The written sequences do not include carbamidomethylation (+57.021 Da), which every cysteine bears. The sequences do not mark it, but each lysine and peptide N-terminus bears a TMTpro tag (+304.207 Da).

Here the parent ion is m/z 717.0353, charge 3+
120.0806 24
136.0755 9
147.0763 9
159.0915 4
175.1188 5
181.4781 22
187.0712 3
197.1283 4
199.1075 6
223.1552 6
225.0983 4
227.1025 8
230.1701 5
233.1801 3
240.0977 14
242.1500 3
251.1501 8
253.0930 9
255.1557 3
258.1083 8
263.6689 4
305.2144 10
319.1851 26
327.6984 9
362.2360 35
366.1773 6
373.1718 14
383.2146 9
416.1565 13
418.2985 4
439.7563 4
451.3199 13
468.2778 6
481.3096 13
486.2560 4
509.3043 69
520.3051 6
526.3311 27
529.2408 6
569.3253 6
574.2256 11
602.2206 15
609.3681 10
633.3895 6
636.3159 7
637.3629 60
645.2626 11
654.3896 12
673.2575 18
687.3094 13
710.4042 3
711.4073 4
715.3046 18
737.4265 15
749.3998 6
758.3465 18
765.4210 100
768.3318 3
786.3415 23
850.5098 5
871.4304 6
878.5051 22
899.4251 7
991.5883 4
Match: GFQQILAGEYDHLPEQ, confident, 99%
Elemental formula: C91[13C]7H146N22[15N]2O30
Monoisotopic mass: 2148.0812 Da
Error: +1.3 ppm
Backbone bonds with an ion: 9 of 15
Precursor neutral mass: 2148.084 Da
Residues whose order the peaks leave open: A7-H12, P14-E15
Identified fragments:
| m/z | ion |
|---|---|
| 147.0763 | y(1) |
| 373.1718 | y(3) |
| 486.2560 | y(4) |
| 362.2360 | b(1) |
| 509.3043 | b(2) |
| 637.3629 | b(3) |
| 765.4210 | b(4) |
| 878.5051 | b(5) |
| 991.5883 | b(6) |
| 258.1083 | y(2)-18 |
| 481.3096 | a(2) |
| 609.3681 | a(3) |
| 737.4265 | a(4) |
| 850.5098 | a(5) |
| 187.0712 | GE internal |
| 199.1075 | PE-28 internal |
| 223.1552 | HL-28 internal |
| 225.0983 | DH-28 internal |
| 227.1025 | PE internal |
| 242.1500 | QI internal |
| 251.1501 | HL internal |
| 253.0930 | DH internal |
| 366.1773 | DHL internal |
| 416.1565 | YDH internal |
| 529.2408 | YDHL internal |
| 120.0806 | immonium F |
| 136.0755 | immonium Y |
| 305.2144 | tag ion |

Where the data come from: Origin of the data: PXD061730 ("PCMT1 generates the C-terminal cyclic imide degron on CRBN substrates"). Species listed for the study: Homo sapiens and Mus musculus. Recorded for this sample: run type: fraction series; material: hippocampus; tmt channels: wild type and Crbn knockout mice (4 each); fraction: 7. enzyme=trypsin. Setup: Orbitrap Eclipse, HCD.